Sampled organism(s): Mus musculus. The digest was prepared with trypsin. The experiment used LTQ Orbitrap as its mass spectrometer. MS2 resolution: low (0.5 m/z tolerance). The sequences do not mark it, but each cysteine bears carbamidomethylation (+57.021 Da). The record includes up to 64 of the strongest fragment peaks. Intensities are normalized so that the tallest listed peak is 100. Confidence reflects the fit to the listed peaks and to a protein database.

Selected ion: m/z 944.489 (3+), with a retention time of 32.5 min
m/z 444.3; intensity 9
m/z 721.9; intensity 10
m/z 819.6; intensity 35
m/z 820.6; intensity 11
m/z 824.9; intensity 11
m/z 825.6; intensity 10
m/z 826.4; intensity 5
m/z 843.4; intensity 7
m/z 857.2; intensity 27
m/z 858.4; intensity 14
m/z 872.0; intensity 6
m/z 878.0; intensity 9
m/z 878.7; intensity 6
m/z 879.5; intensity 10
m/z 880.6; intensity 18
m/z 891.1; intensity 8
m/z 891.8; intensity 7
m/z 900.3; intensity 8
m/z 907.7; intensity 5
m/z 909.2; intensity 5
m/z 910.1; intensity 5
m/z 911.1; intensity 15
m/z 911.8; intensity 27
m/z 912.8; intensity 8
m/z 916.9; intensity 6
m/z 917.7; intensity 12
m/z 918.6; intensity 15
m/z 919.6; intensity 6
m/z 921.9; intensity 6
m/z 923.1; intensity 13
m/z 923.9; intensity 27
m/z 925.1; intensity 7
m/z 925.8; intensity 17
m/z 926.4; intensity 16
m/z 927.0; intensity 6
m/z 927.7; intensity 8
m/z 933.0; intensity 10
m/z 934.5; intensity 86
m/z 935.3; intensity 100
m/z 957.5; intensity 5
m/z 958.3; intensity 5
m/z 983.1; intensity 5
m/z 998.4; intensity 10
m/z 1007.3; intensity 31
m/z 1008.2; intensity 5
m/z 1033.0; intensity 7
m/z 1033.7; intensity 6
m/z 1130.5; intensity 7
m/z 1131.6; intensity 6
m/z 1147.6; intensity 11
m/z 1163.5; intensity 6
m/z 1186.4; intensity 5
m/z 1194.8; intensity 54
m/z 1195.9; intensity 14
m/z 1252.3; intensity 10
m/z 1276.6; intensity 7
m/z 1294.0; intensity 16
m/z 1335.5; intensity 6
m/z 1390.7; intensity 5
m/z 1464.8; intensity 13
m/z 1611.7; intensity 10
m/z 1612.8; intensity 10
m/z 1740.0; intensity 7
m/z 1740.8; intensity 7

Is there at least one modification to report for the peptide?
Yes, record oxidation on M12.

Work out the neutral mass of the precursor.
2830.445 Da, from (m/z − 1.00728) × 3.

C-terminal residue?
Lysine [K].

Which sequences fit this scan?
LSKDPNIVIAKM[+15.9949]DATANDVPSPYEVK - 99%

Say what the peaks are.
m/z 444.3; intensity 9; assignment b4
m/z 721.9; intensity 10; assignment b13++
m/z 819.6; intensity 35; assignment y7
m/z 820.6; intensity 11; assignment y7 isotope
m/z 824.9; intensity 11; assignment ?
m/z 825.6; intensity 10; assignment ?
m/z 826.4; intensity 5; assignment ?
m/z 843.4; intensity 7; assignment b16++
m/z 857.2; intensity 27; assignment ?
m/z 858.4; intensity 14; assignment ?
m/z 872.0; intensity 6; assignment ?
m/z 878.0; intensity 9; assignment y24+++
m/z 878.7; intensity 6; assignment ?
m/z 879.5; intensity 10; assignment ?
m/z 880.6; intensity 18; assignment ?
m/z 891.1; intensity 8; assignment ?
m/z 891.8; intensity 7; assignment ?
m/z 900.3; intensity 8; assignment b17++
m/z 907.7; intensity 5; assignment ?
m/z 909.2; intensity 5; assignment ?
m/z 910.1; intensity 5; assignment ?
m/z 911.1; intensity 15; assignment ?
m/z 911.8; intensity 27; assignment ?
m/z 912.8; intensity 8; assignment ?
m/z 916.9; intensity 6; assignment ?
m/z 917.7; intensity 12; assignment y17-H2O++
m/z 918.6; intensity 15; assignment y8
m/z 919.6; intensity 6; assignment y8 isotope
m/z 921.9; intensity 6; assignment ?
m/z 923.1; intensity 13; assignment ?
m/z 923.9; intensity 27; assignment ?
m/z 925.1; intensity 7; assignment ?
m/z 925.8; intensity 17; assignment ?
m/z 926.4; intensity 16; assignment y17++
m/z 927.0; intensity 6; assignment ?
m/z 927.7; intensity 8; assignment ?
m/z 933.0; intensity 10; assignment ?
m/z 934.5; intensity 86; assignment ?
m/z 935.3; intensity 100; assignment ?
m/z 957.5; intensity 5; assignment b18++
m/z 958.3; intensity 5; assignment ?
m/z 983.1; intensity 5; assignment y18++
m/z 998.4; intensity 10; assignment ?
m/z 1007.3; intensity 31; assignment b19++
m/z 1008.2; intensity 5; assignment ?
m/z 1033.0; intensity 7; assignment ?
m/z 1033.7; intensity 6; assignment ?
m/z 1130.5; intensity 7; assignment y10-NH3
m/z 1131.6; intensity 6; assignment y10-NH3 isotope
m/z 1147.6; intensity 11; assignment y10
m/z 1163.5; intensity 6; assignment ?
m/z 1186.4; intensity 5; assignment ?
m/z 1194.8; intensity 54; assignment y22++
m/z 1195.9; intensity 14; assignment ?
m/z 1252.3; intensity 10; assignment y23++
m/z 1276.6; intensity 7; assignment ?
m/z 1294.0; intensity 16; assignment b24++
m/z 1335.5; intensity 6; assignment ?
m/z 1390.7; intensity 5; assignment y13
m/z 1464.8; intensity 13; assignment ?
m/z 1611.7; intensity 10; assignment ?
m/z 1612.8; intensity 10; assignment ?
m/z 1740.0; intensity 7; assignment ?
m/z 1740.8; intensity 7; assignment ?